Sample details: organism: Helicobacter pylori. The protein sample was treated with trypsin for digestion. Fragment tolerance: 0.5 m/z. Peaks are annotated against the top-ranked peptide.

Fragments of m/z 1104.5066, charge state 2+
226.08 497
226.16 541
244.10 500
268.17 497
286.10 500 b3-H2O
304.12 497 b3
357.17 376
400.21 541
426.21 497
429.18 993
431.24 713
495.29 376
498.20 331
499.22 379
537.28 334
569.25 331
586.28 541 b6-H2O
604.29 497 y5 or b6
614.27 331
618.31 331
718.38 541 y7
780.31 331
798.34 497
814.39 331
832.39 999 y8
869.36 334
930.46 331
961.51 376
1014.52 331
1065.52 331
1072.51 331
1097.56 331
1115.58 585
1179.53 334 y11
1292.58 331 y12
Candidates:
1. TDSVSNGPSALTM(+15.99)VNGGQDLTK 0.90
Explained intensity: 27% | Cleavages seen: 5 of 21 | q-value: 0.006 | Protein's organism: Helicobacter pylori | Order not fixed by the main ion series: T1-S3, V4-A10, T12-V14, G16-K22